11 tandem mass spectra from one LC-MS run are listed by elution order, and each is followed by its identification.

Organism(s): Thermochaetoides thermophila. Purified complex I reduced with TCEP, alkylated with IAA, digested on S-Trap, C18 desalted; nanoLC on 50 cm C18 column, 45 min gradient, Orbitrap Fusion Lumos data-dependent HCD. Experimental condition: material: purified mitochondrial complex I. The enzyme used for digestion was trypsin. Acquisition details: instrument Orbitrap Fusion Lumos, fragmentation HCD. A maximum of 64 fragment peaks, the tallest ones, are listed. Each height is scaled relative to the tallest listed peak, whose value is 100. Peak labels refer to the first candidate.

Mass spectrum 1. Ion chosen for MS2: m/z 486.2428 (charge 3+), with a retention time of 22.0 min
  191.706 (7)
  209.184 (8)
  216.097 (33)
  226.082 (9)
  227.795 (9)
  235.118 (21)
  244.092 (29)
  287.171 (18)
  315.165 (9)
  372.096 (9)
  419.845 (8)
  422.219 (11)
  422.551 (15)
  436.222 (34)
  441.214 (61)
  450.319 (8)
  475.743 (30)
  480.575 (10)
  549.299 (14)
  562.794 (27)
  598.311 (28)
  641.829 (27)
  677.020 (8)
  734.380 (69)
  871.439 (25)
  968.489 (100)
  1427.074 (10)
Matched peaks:
ion	m/z
y5	549.299
y7	734.380
y8	871.439
y8^2+	436.222
y9	968.489
y11^2+	562.794
y12^2+	598.311
y13^2+	641.829
y9-H2O^2+	475.743
b3-H2O	244.092
internal QS	216.097
internal PH	235.118
internal SAGV	315.165
Peptide: SSSAGVPHGQSSSLR [firm, 99%]
Mods: none
Error: -0.0 ppm
Cleavages seen: 7 of 14

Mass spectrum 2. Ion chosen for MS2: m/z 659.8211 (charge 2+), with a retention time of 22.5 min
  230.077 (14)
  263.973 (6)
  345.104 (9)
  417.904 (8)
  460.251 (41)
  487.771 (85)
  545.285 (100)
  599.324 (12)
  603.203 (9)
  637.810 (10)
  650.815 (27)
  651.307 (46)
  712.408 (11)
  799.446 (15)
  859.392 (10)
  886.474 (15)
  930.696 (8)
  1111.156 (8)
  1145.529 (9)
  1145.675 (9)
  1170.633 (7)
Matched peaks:
ion	m/z
y4	460.251
y9^2+	487.771
y10^2+	545.285
b2	230.077
b3	345.104
b8	859.392
y5-NH3	599.324
y6-NH3	712.408
y7-NH3	799.446
y8-NH3	886.474
parent-H2O^2+	650.815
parent-NH3^2+	651.307
Peptide: NDDASSLRPSTR [good, 90%]
Mods: none
Error: +0.3 ppm
Cleavages seen: 3 of 11

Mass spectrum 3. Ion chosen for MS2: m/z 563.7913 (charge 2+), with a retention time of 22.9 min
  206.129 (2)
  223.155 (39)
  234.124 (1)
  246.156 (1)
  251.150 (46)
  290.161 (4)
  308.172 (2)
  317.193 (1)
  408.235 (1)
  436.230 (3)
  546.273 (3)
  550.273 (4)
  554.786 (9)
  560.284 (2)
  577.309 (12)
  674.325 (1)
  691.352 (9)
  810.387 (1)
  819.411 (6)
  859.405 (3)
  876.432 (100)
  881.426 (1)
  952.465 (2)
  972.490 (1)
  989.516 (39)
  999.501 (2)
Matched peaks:
ion	m/z
y2	246.156
y3	317.193
y5	577.309
y6	691.352
y7	819.411
y8	876.432
y9	989.516
b2	251.150
b3	308.172
b4	436.230
b5	550.273
b7	810.387
b8	881.426
b9	952.465
y5-NH3	560.284
y6-NH3	674.325
y8-NH3	859.405
y9-NH3	972.490
b3-H2O	290.161
a2	223.155
a4	408.235
parent-H2O^2+	554.786
Peptide: HLGQNPYAAR [firm, 99%]
Mods: none
Error: +0.1 ppm
Cleavages seen: 8 of 9

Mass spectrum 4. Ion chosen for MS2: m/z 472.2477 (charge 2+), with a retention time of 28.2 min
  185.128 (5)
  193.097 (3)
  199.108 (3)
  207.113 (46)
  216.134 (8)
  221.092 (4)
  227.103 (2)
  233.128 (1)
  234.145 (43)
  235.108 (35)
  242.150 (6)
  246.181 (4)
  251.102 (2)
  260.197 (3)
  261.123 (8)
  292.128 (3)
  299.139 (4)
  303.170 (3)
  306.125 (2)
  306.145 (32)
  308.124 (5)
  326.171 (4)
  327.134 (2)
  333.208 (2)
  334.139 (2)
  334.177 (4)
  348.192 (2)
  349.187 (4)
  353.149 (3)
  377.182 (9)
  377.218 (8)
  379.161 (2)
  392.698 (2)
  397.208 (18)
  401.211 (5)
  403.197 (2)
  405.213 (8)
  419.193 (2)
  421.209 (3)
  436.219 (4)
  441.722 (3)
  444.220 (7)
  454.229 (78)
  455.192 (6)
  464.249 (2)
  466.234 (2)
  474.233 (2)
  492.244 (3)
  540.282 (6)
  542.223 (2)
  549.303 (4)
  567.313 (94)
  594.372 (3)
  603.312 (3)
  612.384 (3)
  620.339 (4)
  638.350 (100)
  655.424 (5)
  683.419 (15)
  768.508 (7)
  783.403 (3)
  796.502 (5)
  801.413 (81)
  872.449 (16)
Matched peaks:
ion	m/z
y2	234.145
y3	397.208
y4	454.229
y5	567.313
y6	638.350
y7	801.413
y7^2+	401.211
y8	872.449
b3	306.145
b4	377.182
y2-H2O	216.134
y4-H2O	436.219
y5-H2O	549.303
y6-H2O	620.339
y7-H2O	783.403
y7-NH3^2+	392.698
a4	349.187
internal AI	185.128
internal GY-CO	193.097
internal AY-CO	207.113
internal GY	221.092
internal AY	235.108
internal AIG	242.150
internal YS	251.102
internal GYS	308.124
internal IGY	334.177
internal YAI	348.192
internal YAIG	405.213
internal IGYS	421.209
Peptide: AAYAIGYSK [firm, 99%]
Mods: none
Error: -0.2 ppm
Cleavages seen: 7 of 8

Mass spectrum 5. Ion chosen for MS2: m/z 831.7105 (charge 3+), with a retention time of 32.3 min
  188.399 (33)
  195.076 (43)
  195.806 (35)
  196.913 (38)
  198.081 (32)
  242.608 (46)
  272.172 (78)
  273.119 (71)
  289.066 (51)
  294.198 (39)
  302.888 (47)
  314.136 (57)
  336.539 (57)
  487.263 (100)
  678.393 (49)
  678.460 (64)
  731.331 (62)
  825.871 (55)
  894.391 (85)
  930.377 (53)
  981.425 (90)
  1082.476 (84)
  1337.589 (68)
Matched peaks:
ion	m/z
y2	272.172
y4	487.263
y6	731.331
y7	894.391
y8	981.425
y9	1082.476
y12	1337.589
y15^2+	825.871
b3	273.119
internal PES	314.136
Peptide: SGQFSPAPAPESPSATSYEDSQPR [good, 90%]
Mods: none
Error: +0.2 ppm
Cleavages seen: 9 of 23

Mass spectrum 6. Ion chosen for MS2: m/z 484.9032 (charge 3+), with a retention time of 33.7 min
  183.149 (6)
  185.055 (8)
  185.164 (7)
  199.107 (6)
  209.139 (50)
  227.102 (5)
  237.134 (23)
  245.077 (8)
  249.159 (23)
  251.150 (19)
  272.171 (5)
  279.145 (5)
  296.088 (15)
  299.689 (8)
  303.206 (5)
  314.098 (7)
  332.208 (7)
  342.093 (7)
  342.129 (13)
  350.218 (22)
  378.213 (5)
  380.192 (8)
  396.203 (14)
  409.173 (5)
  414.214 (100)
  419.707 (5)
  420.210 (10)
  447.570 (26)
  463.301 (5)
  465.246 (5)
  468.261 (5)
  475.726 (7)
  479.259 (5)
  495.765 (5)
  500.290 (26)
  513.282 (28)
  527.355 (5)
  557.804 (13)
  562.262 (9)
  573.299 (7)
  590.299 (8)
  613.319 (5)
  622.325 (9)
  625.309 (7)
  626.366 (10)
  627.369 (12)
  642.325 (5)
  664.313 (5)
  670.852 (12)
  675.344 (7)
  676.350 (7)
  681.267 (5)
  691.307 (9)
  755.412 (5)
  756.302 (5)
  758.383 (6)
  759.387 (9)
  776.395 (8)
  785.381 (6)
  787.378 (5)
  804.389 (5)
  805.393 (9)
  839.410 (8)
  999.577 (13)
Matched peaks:
ion	m/z
b3	380.192
b4	479.259
b5	642.325
b6	755.412
b6^2+	378.213
b10^2+	625.309
y6-NH3	681.267
Peptide: IEHVYLPHMEGQ [good, 90%]
Mods: none
Error: +0.7 ppm
Cleavages seen: 5 of 11

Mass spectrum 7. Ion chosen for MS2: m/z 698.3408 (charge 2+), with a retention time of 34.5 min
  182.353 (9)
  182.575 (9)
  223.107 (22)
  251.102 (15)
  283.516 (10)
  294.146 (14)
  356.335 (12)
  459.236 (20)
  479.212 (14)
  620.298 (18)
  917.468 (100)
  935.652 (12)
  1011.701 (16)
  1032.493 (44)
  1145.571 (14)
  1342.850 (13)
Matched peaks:
ion	m/z
y6	620.298
y9	917.468
y9^2+	459.236
y10	1032.493
y11	1145.571
b2	251.102
b4	479.212
a2	223.107
Peptide: YSIDPSLSEAASR [good, 90%]
Mods: none
Error: -0.5 ppm
Cleavages seen: 4 of 12

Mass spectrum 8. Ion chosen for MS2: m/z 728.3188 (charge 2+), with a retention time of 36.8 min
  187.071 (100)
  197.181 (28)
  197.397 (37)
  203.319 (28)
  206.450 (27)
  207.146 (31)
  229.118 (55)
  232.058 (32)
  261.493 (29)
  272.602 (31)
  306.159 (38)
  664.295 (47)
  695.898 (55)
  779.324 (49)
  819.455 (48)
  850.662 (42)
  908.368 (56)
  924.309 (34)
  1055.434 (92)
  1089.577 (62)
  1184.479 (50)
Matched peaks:
ion	m/z
y5	664.295
y6	779.324
y7	908.368
y8	1055.434
y9	1184.479
Peptide: TGLEFEDDC(cam)LEK [good, 90%]
Mods: carbamidomethylation on C9
Error: -0.3 ppm
Cleavages seen: 5 of 11

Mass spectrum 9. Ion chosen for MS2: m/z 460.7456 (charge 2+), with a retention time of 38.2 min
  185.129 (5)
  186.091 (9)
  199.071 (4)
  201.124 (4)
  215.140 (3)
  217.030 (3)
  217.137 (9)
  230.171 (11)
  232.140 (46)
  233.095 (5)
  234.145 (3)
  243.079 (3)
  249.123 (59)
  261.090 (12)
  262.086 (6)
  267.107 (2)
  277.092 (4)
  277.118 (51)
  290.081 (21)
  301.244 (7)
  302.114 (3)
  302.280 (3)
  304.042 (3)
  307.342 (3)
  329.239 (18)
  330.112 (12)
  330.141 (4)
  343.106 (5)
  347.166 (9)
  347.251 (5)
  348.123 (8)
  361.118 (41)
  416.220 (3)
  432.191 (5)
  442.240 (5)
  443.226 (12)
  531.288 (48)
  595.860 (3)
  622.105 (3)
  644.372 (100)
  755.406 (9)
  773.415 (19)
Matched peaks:
ion	m/z
y2	232.140
y3	347.166
y5	531.288
y6	644.372
y7	773.415
b2	277.118
y3-NH3	330.141
y4-H2O	442.240
y7-H2O	755.406
b4-H2O	443.226
a2	249.123
internal LA	185.129
Peptide: FELALDGR [firm, 99%]
Mods: none
Error: +0.3 ppm
Cleavages seen: 5 of 7

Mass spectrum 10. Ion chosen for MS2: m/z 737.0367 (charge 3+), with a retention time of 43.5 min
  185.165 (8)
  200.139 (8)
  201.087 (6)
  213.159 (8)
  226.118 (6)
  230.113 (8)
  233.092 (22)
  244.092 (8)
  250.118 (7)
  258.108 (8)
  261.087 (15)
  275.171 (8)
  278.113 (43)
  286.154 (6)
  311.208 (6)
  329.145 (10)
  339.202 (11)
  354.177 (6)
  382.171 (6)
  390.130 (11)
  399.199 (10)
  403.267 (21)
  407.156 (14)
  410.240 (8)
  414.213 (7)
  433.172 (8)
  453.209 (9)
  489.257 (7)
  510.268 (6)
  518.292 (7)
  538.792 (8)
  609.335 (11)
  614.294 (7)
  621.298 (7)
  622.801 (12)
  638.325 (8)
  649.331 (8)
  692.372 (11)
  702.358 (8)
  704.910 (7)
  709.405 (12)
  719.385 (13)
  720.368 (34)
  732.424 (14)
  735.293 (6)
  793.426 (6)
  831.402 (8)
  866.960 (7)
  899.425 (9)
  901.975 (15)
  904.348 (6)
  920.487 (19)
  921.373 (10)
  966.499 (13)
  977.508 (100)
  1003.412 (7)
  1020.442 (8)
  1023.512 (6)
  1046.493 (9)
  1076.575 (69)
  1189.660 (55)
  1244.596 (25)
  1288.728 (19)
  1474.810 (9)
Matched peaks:
ion	m/z
y3	275.171
y4	403.267
y5	518.292
y7	732.424
y9	920.487
y10	977.508
y10^2+	489.257
y11	1076.575
y11^2+	538.792
y12	1189.660
y13	1288.728
y14	1474.810
y17^2+	901.975
y18^2+	966.499
y19^2+	1023.512
b2	278.113
b3	407.156
b6	735.293
b7	921.373
b8	1020.442
y2-H2O	200.139
y15-NH3^2+	793.426
b2-NH3	261.087
b3-NH3	390.130
b7-NH3	904.348
b8-NH3	1003.412
a2	250.118
internal VI-CO	185.165
internal EA	201.087
internal VI	213.159
internal EQ-CO	230.113
internal NE	244.092
internal EQ	258.108
internal WV	286.154
internal AEQ	329.145
internal QWV	414.213
Peptide: YNEAEQWVIVGGMTLDKGAK [firm, 99%]
Mods: none
Error: -0.1 ppm
Cleavages seen: 13 of 19

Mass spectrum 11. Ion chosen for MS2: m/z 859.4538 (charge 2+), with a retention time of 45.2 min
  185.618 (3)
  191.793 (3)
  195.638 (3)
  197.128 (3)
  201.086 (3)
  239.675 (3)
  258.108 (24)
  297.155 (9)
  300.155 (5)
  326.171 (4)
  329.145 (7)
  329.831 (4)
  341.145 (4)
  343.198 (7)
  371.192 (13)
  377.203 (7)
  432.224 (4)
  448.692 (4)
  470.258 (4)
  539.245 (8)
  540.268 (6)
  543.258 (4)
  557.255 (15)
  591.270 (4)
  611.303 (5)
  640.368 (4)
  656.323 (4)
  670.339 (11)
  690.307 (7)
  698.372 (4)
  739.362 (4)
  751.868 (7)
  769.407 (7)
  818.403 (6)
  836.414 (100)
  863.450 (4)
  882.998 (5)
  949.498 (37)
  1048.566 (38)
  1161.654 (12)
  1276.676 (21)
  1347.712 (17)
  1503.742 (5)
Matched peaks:
ion	m/z
y3	377.203
y4	540.268
y5	611.303
y7	739.362
y8	836.414
y9	949.498
y10	1048.566
y11	1161.654
y12	1276.676
y13	1347.712
b3	258.108
b4	371.192
b6	557.255
b7	670.339
b8	769.407
y8-H2O	818.403
b6-H2O	539.245
a4	343.198
internal AE	201.086
internal PGAA	297.155
internal IAD	300.155
Peptide: GAEIADIVLPGAAYTEK [firm, 99%]
Mods: none
Error: -0.2 ppm
Cleavages seen: 11 of 16